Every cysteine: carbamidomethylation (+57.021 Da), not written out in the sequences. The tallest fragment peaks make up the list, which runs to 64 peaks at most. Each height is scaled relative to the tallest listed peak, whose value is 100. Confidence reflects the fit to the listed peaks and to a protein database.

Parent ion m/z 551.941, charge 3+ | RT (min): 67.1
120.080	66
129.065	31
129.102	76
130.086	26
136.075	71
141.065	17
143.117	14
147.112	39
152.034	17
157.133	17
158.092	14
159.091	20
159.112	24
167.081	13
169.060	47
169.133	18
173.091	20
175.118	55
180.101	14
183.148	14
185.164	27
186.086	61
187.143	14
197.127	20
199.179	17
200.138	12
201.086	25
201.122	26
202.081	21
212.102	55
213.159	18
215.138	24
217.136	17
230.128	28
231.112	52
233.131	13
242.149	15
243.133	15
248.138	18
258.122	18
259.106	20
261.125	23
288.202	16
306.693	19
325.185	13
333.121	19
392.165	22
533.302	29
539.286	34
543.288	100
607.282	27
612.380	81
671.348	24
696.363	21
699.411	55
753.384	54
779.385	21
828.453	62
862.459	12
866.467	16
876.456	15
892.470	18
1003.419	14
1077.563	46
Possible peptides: {"GQM[Oxidation]LMPNIGYGSNKK": "very likely", "GQMLM[Oxidation]PNIGYGSNKK": "long shot"}
Modifications: oxidation on M3
Formula: C70H116N20O22S2
Bond coverage: 8 of 14
Taxon: Sparus aurata
Precursor neutral mass: 1652.801 Da
Peak annotations for the first candidate:
ion	m/z
y(1)-18	129.10
y(1)-17	130.09
immonium Y	136.08
y(1)	147.11
a(2)	158.09
b(2)-17	169.06
b(2)	186.09
y(4)-17^2	230.13
int(PNI)	325.19
b(3)	333.12
int(M[Oxidation]LM)	392.17
y(5)	533.30
y(10)^2	539.29
y(6)	696.36
y(7)	753.38
y(8)	866.47
y(10)	1077.56

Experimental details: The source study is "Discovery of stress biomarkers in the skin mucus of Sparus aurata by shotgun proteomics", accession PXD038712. Organism(s): Sparus aurata. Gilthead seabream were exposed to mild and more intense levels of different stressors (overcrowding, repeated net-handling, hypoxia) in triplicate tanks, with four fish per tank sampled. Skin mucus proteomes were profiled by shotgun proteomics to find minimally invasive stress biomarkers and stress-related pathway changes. Sample details: material: skin mucus; treatment: hypoxia. Proteins were subjected to digestion with trypsin. Spectra from Q Exactive.